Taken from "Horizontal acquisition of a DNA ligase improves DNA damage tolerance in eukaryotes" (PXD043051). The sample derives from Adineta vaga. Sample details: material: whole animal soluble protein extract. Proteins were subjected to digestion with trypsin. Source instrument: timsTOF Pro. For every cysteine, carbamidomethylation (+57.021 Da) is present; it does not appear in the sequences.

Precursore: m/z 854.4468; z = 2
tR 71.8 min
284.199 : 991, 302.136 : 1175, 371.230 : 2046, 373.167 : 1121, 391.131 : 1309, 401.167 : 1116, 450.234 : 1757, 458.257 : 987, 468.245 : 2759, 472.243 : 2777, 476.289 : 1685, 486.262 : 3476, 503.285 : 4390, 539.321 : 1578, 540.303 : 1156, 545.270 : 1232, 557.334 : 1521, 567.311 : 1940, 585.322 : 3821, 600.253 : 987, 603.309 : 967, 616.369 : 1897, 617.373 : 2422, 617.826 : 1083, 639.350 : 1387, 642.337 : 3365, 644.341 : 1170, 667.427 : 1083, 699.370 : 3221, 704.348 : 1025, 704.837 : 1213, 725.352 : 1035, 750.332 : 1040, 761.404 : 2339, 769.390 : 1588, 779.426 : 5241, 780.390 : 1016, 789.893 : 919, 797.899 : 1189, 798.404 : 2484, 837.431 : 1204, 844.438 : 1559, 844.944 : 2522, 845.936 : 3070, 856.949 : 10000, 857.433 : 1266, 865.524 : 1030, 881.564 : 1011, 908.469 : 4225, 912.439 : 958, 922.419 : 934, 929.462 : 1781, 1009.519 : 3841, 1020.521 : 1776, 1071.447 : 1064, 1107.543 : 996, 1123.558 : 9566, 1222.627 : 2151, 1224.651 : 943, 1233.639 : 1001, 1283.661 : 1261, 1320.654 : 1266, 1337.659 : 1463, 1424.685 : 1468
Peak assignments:
503.285	y4
616.369	y5 +I
779.426	y6 +Y
908.469	y7 +E
1009.519	y8 +T
1123.558	y9 +N
1222.627	y10 +V
1337.659	y11 +D
1424.685	y12 +S
769.390	y13^2+ +L
797.899	y14^2+ +G
284.199	b3 +LGL
371.230	b4 +S
486.262	b5 +D
585.322	b6 +V
699.370	b7 +N
929.462	b9 +TE
1320.654	b12 +YID
761.404	y6-H2O
603.309	y10-NH3^2+
704.348	y12-NH3^2+
468.245	b5-H2O
567.311	b6-H2O
912.439	b9-NH3
458.257	a5
845.936	prec-NH3^2+
302.136	internal SDV
Candidate peptides:
- LGLSDVNTEYIDQLK (confidence 0.99)
Mods: none; Chemical formula: C75H122N18O27; Calculated monoisotopic mass: 1706.8727 Da; Precursor mass error: +3.7 ppm; Explained intensity: 53%; Cleavages seen: 12 of 14; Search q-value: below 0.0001; From protein: Cysteine protease (EDS130_LOCUS19967, A0A814P041); Protein positions: 220-234; Precursor neutral mass: 1706.879 Da; Order taken from the database: Q13-K15